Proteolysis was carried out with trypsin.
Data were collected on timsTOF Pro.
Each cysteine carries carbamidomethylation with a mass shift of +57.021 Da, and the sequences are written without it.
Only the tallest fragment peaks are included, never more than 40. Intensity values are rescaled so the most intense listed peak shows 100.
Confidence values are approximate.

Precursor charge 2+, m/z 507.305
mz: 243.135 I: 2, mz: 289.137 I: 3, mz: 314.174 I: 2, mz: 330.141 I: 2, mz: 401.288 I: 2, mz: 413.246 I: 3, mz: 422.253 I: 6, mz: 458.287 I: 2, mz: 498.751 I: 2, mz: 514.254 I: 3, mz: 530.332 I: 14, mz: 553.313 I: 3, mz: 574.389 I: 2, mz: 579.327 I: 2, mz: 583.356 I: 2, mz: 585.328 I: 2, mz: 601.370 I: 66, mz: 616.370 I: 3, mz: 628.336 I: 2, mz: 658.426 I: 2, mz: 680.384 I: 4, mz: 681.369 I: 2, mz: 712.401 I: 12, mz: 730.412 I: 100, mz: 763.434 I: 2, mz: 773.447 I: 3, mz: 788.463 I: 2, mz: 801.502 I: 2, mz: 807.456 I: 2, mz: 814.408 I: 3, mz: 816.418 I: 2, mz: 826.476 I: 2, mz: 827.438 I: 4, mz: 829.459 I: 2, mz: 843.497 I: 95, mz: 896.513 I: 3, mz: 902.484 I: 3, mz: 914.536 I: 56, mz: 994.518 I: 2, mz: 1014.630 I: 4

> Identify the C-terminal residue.
Arginine (R)

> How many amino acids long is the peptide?
Its length is 9 residues.

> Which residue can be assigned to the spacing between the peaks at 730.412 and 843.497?
The separation is 113.085, consistent with leucine or isoleucine (L/I) at residue mass 113.084.

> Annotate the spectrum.
401.29 (y3 +IIR), 530.33 (y4 +E), 601.37 (y5 +A), 730.41 (y6 +E), 843.50 (y7 +L), 422.25 (y7^2+), 914.54 (y8 +A), 413.25 (b4), 583.36 (y5-H2O), 712.40 (y6-H2O), 826.48 (y7-NH3), 243.14 (int LE), 314.17 (int ALE)

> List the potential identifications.
VALEAEIIR
Est. probability: 0.99

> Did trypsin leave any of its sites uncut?
No missed cleavages.

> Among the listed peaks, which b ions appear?
b4.

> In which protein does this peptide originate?
AP complex subunit sigma (L914_17169, W2FZF7), residues 29 to 37; number of other genes with the same peptide: 1.

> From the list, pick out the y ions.
y3, y4, y5, y6, y7 and y8.